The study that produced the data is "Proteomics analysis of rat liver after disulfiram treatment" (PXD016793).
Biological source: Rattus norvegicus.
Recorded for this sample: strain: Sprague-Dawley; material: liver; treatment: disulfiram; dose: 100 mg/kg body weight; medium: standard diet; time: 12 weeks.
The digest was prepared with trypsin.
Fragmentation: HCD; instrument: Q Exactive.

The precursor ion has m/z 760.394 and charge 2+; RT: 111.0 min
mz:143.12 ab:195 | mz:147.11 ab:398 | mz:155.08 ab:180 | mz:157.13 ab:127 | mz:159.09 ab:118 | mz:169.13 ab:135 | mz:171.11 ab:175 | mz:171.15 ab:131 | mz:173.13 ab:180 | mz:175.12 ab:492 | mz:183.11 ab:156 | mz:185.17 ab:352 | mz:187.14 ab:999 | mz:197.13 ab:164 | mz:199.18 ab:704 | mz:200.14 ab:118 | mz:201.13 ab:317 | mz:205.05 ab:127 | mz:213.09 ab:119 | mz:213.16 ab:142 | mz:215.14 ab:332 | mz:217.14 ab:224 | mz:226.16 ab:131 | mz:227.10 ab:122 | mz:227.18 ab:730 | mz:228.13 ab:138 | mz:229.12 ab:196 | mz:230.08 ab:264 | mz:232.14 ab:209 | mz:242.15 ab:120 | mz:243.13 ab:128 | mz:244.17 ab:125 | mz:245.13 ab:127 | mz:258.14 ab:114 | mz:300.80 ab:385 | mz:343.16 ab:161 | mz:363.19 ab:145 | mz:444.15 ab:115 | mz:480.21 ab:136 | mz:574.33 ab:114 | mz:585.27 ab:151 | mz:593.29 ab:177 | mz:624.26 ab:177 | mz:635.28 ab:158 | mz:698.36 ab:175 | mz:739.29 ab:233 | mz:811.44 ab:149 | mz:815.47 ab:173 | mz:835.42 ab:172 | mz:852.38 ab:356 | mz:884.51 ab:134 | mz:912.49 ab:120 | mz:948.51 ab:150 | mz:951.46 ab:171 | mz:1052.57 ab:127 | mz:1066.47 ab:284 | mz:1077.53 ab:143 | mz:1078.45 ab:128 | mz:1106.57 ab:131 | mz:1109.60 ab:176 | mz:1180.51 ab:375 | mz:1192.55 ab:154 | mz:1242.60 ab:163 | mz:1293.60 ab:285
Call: LLINDVLDTC(+57.02)SEK
Confidence: highly likely
Monoisotopic mass: 1518.7600 Da; Matched intensity: 30%; Bonds covered: 9 of 12; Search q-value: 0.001
What each peak is:
mz:143.12 ab:195 n/a | mz:147.11 ab:398 y1 | mz:155.08 ab:180 n/a | mz:157.13 ab:127 n/a | mz:159.09 ab:118 n/a | mz:169.13 ab:135 n/a | mz:171.11 ab:175 n/a | mz:171.15 ab:131 n/a | mz:173.13 ab:180 n/a | mz:175.12 ab:492 n/a | mz:183.11 ab:156 n/a | mz:185.17 ab:352 n/a | mz:187.14 ab:999 n/a | mz:197.13 ab:164 n/a | mz:199.18 ab:704 a2 | mz:200.14 ab:118 n/a | mz:201.13 ab:317 n/a | mz:205.05 ab:127 n/a | mz:213.09 ab:119 n/a | mz:213.16 ab:142 n/a | mz:215.14 ab:332 n/a | mz:217.14 ab:224 n/a | mz:226.16 ab:131 n/a | mz:227.10 ab:122 n/a | mz:227.18 ab:730 b2 | mz:228.13 ab:138 n/a | mz:229.12 ab:196 n/a | mz:230.08 ab:264 n/a | mz:232.14 ab:209 n/a | mz:242.15 ab:120 n/a | mz:243.13 ab:128 n/a | mz:244.17 ab:125 n/a | mz:245.13 ab:127 n/a | mz:258.14 ab:114 y2-H2O | mz:300.80 ab:385 n/a | mz:343.16 ab:161 int. IND | mz:363.19 ab:145 y3 | mz:444.15 ab:115 n/a | mz:480.21 ab:136 n/a | mz:574.33 ab:114 n/a | mz:585.27 ab:151 n/a | mz:593.29 ab:177 n/a | mz:624.26 ab:177 y5 | mz:635.28 ab:158 n/a | mz:698.36 ab:175 n/a | mz:739.29 ab:233 y6 | mz:811.44 ab:149 n/a | mz:815.47 ab:173 n/a | mz:835.42 ab:172 n/a | mz:852.38 ab:356 y7 | mz:884.51 ab:134 n/a | mz:912.49 ab:120 n/a | mz:948.51 ab:150 n/a | mz:951.46 ab:171 y8 | mz:1052.57 ab:127 n/a | mz:1066.47 ab:284 y9 | mz:1077.53 ab:143 n/a | mz:1078.45 ab:128 n/a | mz:1106.57 ab:131 n/a | mz:1109.60 ab:176 n/a | mz:1180.51 ab:375 y10 | mz:1192.55 ab:154 n/a | mz:1242.60 ab:163 n/a | mz:1293.60 ab:285 y11